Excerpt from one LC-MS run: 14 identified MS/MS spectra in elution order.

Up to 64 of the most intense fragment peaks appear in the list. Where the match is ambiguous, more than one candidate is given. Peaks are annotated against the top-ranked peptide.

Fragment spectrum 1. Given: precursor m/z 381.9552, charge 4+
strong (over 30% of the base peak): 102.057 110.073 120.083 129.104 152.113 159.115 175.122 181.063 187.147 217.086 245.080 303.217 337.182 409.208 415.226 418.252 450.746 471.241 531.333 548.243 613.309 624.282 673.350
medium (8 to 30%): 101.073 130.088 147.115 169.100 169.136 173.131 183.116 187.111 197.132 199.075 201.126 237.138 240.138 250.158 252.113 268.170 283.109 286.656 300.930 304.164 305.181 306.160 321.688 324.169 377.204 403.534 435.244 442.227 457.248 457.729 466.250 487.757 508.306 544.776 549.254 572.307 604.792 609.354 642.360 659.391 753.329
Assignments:
147.115,y1 +K
303.217,y2 +R
152.113,y2 2+
418.252,y3 +D
531.333,y4 +L
659.391,y5 +Q
487.757,y8 2+ +GEE
544.776,y9 2+ +N
613.309,y10 2+ +H
409.208,y10 3+
442.227,y11 3+ +V
471.241,y12 3+ +S
201.126,b2 +LS
129.104,y1-H2O
130.088,y1-NH3
642.360,y5-NH3
321.688,y5-NH3 2+
604.792,y10-NH3 2+
183.116,b2-H2O
173.131,a2
306.160,int SVH-H2O
324.169,int SVH
101.073,immonium Q
102.057,immonium E
110.073,immonium H
Best candidate: LSVHNGEEQLDRK
Conf.: confident
Protein's organism: Carnobacterium maltaromaticum

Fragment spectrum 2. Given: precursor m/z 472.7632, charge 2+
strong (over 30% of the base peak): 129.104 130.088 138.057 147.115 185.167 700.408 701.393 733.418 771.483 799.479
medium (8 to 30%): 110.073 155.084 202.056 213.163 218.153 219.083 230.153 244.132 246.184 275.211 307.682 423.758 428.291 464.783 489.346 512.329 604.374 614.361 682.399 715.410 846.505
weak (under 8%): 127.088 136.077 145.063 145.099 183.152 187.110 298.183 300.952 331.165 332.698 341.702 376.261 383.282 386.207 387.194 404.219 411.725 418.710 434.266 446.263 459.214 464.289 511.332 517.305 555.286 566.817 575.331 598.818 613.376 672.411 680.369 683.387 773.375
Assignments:
147.115,y1 +K
404.219,y3 +QE
517.305,y4 +I
614.361,y5 +P
307.682,y5 2+
701.393,y6 +S
145.063,b2 +SG
244.132,b3 +V
331.165,b4 +S
129.104,y1-H2O
130.088,y1-NH3
386.207,y3-H2O
387.194,y3-NH3
683.387,y6-H2O
Best candidate: SGVSPIQEK
Conf.: confident
Protein's organism: Carnobacterium maltaromaticum
Probable second peptide in the scan: RLIETSVK (2+, m/z 473.30): y2 246.184, b3 383.282, y4 434.266, b4 512.329, b5 613.376, b6 700.408, b7 799.479

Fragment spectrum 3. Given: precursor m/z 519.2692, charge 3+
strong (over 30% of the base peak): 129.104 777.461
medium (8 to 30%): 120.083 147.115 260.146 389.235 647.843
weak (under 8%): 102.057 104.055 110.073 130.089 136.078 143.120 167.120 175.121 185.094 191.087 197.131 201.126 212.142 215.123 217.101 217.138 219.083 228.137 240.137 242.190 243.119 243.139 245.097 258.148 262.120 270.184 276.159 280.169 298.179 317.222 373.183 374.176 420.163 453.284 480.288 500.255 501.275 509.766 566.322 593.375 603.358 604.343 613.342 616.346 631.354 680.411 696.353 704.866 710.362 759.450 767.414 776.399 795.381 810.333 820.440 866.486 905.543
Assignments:
147.115,y1 +K
276.159,y2 +E
647.843,y11 2+
704.866,y12 2+ +N
262.120,b2 +FN
129.104,y1-H2O
130.089,y1-NH3
258.148,y2-H2O
696.353,y12-NH3 2+
245.097,b2-NH3
102.057,immonium E
120.083,immonium F
Best candidate: FNSFRPTETSLEK
Conf.: probable
Protein's organism: Carnobacterium maltaromaticum

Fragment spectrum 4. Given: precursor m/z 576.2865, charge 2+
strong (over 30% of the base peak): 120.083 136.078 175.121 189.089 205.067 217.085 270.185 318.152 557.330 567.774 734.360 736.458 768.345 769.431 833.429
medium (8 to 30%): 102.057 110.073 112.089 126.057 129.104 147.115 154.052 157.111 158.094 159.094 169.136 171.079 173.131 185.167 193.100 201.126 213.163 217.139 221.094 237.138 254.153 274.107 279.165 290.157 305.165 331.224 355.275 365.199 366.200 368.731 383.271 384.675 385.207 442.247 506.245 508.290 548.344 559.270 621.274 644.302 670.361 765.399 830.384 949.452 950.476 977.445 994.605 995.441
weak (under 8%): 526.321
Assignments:
175.121,y1 +R
644.302,b5
830.384,b6 +W
977.445,b7 +F
157.111,y1-H2O
158.094,y1-NH3
305.165,y2-NH3
949.452,a7
567.774,prec-NH3 2+
112.089,immonium R-NH3
120.083,immonium F
159.094,immonium W
Best candidate: RNNMQWFR
Conf.: confident
Protein's organism: Carnobacterium maltaromaticum

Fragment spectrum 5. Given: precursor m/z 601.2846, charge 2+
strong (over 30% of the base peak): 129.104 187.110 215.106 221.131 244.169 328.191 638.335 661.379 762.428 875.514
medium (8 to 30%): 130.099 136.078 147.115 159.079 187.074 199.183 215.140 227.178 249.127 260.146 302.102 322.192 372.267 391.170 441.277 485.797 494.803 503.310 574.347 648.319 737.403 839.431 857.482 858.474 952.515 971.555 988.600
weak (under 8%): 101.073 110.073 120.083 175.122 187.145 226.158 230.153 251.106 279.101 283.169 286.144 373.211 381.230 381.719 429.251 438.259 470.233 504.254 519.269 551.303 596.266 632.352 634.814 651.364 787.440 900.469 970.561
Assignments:
175.122,y1 +R
322.192,y2 +F
551.303,y4 +TQ
638.335,y5 +S
737.403,y6 +V
900.469,y7 +Y
187.074,b2 +DA
302.102,b3 +D
159.079,a2
101.073,immonium Q
120.083,immonium F
136.078,immonium Y
Best candidate: DADYVSTQFR
Conf.: probable
Probable second peptide in the scan: DVILTSAMKPK (2+, m/z 601.85): y1 147.115, b2 215.106, y2 244.169, b3 328.191, y3 372.267, b4 441.277, y4 503.310, y5 574.347, y6 661.379, y7 762.428, y8 875.514, y9 988.600

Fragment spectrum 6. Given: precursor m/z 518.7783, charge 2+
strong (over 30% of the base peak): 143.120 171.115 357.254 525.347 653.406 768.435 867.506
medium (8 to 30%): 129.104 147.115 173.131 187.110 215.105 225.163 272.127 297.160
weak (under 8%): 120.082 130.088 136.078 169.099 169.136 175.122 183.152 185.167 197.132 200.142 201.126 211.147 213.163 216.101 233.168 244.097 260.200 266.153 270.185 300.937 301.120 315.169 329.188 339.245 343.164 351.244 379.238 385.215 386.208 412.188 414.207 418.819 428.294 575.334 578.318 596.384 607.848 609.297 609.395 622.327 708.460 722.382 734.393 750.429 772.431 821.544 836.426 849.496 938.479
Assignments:
147.115,y1 +K
260.200,y2 +L
609.297,y5 +DM(ox)S
722.382,y6 +I
836.426,y7 +N
201.126,b2 +SL
315.169,b3 +N
129.104,y1-H2O
130.088,y1-NH3
772.431,y7-CH4SO
297.160,b3-H2O
173.131,a2
Best candidate: SLNIDM(ox)SLK
Conf.: probable
Protein's organism: Carnobacterium maltaromaticum
Probable second peptide in the scan: GLVDGAPAPIK (2+, m/z 519.31): b2 171.115, b3 270.185, y3 357.254, b4 385.215, y4 428.294, y5 525.347, y6 596.384, y7 653.406, y8 768.435, y9 867.506

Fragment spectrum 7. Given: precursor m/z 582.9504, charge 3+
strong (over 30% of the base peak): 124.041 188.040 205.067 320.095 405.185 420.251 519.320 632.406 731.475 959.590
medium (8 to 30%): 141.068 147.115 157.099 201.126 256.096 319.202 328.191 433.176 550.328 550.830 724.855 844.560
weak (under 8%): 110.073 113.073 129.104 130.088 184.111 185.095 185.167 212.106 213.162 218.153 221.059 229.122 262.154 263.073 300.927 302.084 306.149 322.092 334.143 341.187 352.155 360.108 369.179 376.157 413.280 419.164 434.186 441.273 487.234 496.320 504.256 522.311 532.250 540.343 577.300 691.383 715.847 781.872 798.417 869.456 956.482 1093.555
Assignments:
522.311,y4
798.417,y6 +FE
869.456,y7 +A
956.482,y8 +S
1093.555,y9 +H
724.855,y12 2+ +PEE
781.872,y13 2+ +N
185.095,b2 +SP
715.847,y12-H2O 2+
157.099,a2
110.073,immonium H
Best candidate: SPNPEEHSAFEYAIR
Conf.: probable
Probable second peptide in the scan: GM(ox)DIVIVTTAK (2+, m/z 582.33): y1 147.115, b2 205.067, y2 218.153, y3 319.202, b3 320.095, y4 420.251, y5 519.320, b5 532.250, y6 632.406, y7 731.475, y8 844.560, y9 959.590

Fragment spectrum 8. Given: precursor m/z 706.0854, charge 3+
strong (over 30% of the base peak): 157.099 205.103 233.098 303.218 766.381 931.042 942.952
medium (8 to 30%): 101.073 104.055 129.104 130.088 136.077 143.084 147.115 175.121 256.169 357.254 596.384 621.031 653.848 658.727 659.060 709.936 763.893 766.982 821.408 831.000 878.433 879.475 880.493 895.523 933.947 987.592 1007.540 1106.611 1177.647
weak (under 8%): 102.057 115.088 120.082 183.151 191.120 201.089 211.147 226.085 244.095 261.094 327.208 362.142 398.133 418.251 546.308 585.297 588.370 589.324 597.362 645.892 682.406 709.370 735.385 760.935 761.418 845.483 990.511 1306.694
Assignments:
147.115,y1 +K
357.254,y3 +PI
596.384,y6 +PAA
588.370,y11 2+
645.892,y12 2+ +D
709.936,y13 2+ +K
831.000,y15 2+ +EL
895.523,y16 2+ +E
931.042,y17 2+ +A
621.031,y17 3+
987.592,y18 2+ +I
658.727,y18 3+
682.406,y19 3+ +A
143.084,b2 +AA
256.169,b3 +I
327.208,b4 +A
585.297,b6 +EE
760.935,b14 2+
880.493,b17 2+ +PAA
129.104,y1-H2O
130.088,y1-NH3
589.324,b11-NH3 2+
115.088,a2
101.073,immonium Q
102.057,immonium E
659.060,y18 3+ M+1
Best candidate: AAIAEELKDRPVVQPAAPIK
Conf.: confident
Protein's organism: Carnobacterium maltaromaticum

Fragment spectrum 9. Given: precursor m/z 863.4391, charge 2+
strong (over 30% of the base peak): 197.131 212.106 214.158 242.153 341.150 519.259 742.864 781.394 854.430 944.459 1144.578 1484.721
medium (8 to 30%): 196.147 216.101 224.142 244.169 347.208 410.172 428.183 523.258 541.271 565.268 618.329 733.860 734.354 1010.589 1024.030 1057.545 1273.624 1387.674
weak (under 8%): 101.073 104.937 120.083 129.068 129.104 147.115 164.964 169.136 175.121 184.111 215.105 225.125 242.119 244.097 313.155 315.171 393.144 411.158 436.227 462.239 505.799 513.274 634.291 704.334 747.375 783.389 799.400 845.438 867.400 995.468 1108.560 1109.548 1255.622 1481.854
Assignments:
175.121,y1 +R
347.208,y3 +TA
462.239,y4 +D
519.259,y5 +G
618.329,y6 +V
781.394,y7 +Y
944.459,y8 +Y
1057.545,y9 +I
1144.578,y10 +S
1273.624,y11 +E
1387.674,y12 +N
1484.721,y13 +P
742.864,y13 2+
799.400,y14 2+ +L
242.153,b2 +QL
1255.622,y11-H2O
733.860,y13-H2O 2+
734.354,y13-NH3 2+
224.142,b2-H2O
225.125,b2-NH3
436.227,b4-NH3
565.268,b5-NH3
101.073,a1
214.158,a2
854.430,prec-H2O 2+
184.111,int PN-CO
212.106,int PN
216.101,int NE-CO
244.097,int NE
341.150,int PNE
428.183,int PNES
541.271,int PNESI
704.334,int PNESIY
Best candidate: QLPNESIYYVGDTAR
Conf.: confident

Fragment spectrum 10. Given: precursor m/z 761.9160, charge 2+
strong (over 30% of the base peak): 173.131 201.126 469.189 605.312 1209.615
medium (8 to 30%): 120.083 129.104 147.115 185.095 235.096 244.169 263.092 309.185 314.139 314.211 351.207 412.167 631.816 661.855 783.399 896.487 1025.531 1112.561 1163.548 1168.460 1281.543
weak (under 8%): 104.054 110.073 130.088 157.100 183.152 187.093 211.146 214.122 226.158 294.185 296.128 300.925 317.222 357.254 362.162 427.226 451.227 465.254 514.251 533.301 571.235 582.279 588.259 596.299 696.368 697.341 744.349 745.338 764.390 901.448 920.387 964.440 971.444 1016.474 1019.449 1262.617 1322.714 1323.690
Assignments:
147.115,y1 +K
317.222,y3 +AV
533.301,y5 +SE
696.368,y6 +Y
783.399,y7 +S
896.487,y8 +L
1025.531,y9 +E
1112.561,y10 +S
1209.615,y11 +P
605.312,y11 2+
661.855,y12 2+ +L
201.126,b2 +TV
314.211,b3 +L
129.104,y1-H2O
130.088,y1-NH3
173.131,a2
157.100,int PS-CO
183.152,int LP-CO
185.095,int PS
211.146,int LP
296.128,int PSE-H2O
314.139,int PSE
427.226,int LPSE
451.227,int LSYS
Best candidate: TVLPSELSYSEAVK
Conf.: confident
Protein's organism: Carnobacterium maltaromaticum

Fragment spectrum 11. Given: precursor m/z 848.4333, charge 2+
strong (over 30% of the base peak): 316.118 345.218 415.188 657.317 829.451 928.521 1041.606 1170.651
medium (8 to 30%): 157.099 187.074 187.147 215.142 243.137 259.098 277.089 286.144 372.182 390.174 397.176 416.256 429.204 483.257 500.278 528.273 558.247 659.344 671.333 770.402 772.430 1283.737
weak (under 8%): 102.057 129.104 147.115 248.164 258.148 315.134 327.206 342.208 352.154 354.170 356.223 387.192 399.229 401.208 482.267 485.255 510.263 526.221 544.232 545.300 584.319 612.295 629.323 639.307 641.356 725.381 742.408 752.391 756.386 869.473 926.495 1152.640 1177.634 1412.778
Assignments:
147.115,y1 +K
1177.634,y11
277.089,b2 +M(ox)E
390.174,b3 +L
Best candidate: M(ox)ELEFDSNLNGAVIK
Conf.: probable
Protein's organism: Carnobacterium maltaromaticum

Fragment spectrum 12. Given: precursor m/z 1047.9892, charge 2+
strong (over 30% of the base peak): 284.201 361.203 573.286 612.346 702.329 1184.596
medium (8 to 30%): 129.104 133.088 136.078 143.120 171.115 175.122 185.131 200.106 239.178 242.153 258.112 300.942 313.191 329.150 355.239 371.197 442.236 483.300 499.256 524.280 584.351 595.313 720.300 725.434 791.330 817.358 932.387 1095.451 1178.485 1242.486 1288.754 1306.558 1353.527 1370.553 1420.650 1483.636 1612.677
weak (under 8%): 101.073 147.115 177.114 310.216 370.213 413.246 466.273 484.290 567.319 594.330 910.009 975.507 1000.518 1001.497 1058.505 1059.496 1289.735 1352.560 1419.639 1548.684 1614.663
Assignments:
175.122,y1 +R
361.203,y2 +W
573.286,y4 +PD
702.329,y5 +E
817.358,y6 +D
932.387,y7 +D
1095.451,y8 +Y
1242.486,y9 +M(ox)
1370.553,y10 +Q
1483.636,y11 +I
1612.677,y12 +E
171.115,b2 +GI
284.201,b3 +I
355.239,b4 +A
483.300,b5 +Q
612.346,b6 +E
725.434,b7 +I
1000.518,b9 +QM(ox)
1178.485,y9-CH4SO
1306.558,y10-CH4SO
1353.527,y10-NH3
1419.639,y11-CH4SO
1548.684,y12-CH4SO
466.273,b5-NH3
594.330,b6-H2O
595.313,b6-NH3
143.120,a2
584.351,a6
185.131,int IA
200.106,int AQ
242.153,int IQ
258.112,int QE
313.191,int IAQ
329.150,int AQE
371.197,int QEI
442.236,int IAQE
499.256,int QEIQ
101.073,immonium Q
136.078,immonium Y
1420.650,y11-CH4SO M+1
Best candidate: GIIAQEIQM(ox)YDDEPDWR
Conf.: confident

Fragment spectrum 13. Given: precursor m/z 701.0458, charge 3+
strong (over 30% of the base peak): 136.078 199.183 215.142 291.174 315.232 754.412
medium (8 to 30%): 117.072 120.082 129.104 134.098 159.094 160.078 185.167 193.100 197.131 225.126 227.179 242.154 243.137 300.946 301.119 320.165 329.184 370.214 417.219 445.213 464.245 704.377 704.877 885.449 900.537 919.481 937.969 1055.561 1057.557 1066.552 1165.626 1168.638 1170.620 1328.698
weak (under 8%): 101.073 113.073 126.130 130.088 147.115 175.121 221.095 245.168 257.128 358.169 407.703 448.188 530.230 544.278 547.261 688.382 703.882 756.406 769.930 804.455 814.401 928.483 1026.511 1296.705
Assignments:
147.115,y1 +K
804.455,y7
919.481,y8 +D
1066.552,y9 +F
1165.626,y10 +V
1328.698,y11 +Y
937.969,y16 2+
227.179,b2 +II
129.104,y1-H2O
130.088,y1-NH3
756.406,b7-NH3
199.183,a2
301.119,int GNE
448.188,int GNEF
120.082,immonium F
136.078,immonium Y
Best candidate: IIGNEFVYVFDDEATKLK
Conf.: probable
Protein's organism: Carnobacterium maltaromaticum

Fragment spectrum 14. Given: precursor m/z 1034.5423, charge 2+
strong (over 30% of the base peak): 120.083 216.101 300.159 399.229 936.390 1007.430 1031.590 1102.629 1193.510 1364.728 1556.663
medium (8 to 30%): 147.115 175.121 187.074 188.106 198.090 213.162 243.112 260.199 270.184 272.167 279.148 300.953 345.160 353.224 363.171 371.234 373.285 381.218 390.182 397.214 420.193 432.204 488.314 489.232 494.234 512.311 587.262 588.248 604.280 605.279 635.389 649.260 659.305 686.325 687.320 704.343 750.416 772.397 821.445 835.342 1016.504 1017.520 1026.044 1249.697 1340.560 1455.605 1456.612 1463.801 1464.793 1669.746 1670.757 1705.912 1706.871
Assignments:
147.115,y1 +K
260.199,y2 +L
373.285,y3 +L
488.314,y4 +D
635.389,y5 +F
750.416,y6 +D
821.445,y7 +A
1031.590,y9 +PI
1102.629,y10 +A
1249.697,y11 +F
1364.728,y12 +D
1463.801,y13 +V
1705.912,y16 +GGQ
216.101,b2 +NT
363.171,b3 +F
420.193,b4 +G
605.279,b6 +GQ
704.343,b7 +V
198.090,b2-H2O
345.160,b3-H2O
587.262,b6-H2O
588.248,b6-NH3
686.325,b7-H2O
687.320,b7-NH3
188.106,a2
243.112,int GGQ
353.224,int APIA
390.182,int FGGQ
397.214,int PIAD
120.083,immonium F
1464.793,y13 M+1
Best candidate: NTFGGQVDFAPIADFDLLK
Conf.: confident
Protein's organism: Carnobacterium maltaromaticum
Probable second peptide in the scan: EGLVITDFWATWC(cam)GPC(cam)R (2+, m/z 1034.49): y1 175.121, b2 187.074, b3 300.159, b4 399.229, y4 489.232, b5 512.311, y5 649.260, y6 835.342, y7 936.390, y8 1007.430, y9 1193.510, y11 1455.605, y12 1556.663, y13 1669.746

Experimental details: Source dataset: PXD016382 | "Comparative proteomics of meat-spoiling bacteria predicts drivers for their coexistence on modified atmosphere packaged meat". Conditions of this sample: material: bacterial cells; medium: meat simulation medium; time: exponential growth phase. Proteolysis was carried out with trypsin. Mass spectrometer Q Exactive HF-X, fragmentation HCD.